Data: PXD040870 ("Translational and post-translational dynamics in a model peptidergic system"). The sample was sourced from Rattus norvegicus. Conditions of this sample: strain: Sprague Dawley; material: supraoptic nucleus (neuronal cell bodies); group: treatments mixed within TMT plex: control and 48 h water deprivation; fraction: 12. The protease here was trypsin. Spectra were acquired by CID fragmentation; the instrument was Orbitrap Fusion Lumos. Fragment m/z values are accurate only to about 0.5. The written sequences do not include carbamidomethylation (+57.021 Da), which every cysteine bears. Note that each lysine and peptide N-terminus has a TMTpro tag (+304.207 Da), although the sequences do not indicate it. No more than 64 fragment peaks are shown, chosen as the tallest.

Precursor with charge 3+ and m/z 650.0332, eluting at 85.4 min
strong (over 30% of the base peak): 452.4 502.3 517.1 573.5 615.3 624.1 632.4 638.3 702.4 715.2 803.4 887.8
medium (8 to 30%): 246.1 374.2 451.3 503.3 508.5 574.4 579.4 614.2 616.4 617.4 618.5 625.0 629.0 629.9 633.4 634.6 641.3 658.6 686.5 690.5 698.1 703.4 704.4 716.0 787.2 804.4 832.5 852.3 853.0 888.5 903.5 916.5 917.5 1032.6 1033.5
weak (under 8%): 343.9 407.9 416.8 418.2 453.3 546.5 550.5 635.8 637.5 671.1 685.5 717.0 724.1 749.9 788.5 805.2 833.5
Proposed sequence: LQASQAEITSLQQAR
ID confidence: secure
Molecular formula: C76[13C]7H143N23[15N]2O28
Matched intensity: 64%
Cleavages seen: 12 of 14
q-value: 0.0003
Source protein: Golgin A3 (Golga3, D3ZLD5)
Location: 557-571
Protein's organism: Rattus norvegicus
Measured neutral mass: 1947.078 Da
Residues the ladder does not order: A3-Q5
Annotated peaks:
* 246.1 = y2
* 374.2 = y3
* 502.3 = y4
* 615.3 = y5
* 702.4 = y6
* 803.4 = y7
* 916.5 = y8
* 418.2 = b1
* 546.5 = b2
* 832.5 = b5
* 903.5 = b6
* 452.4 = b6++
* 1032.6 = b7
* 517.1 = b7++
* 573.5 = b8++
* 624.1 = b9++
* 724.1 = b11++
* 852.3 = b13++
* 887.8 = b14++
* 686.5 = b4-H2O
* 658.6 = b10-H2O++
* 715.2 = b11-H2O++
* 503.3 = y4 iso1
* 616.4 = y5 iso1
* 804.4 = y7 iso1
* 833.5 = b5 iso1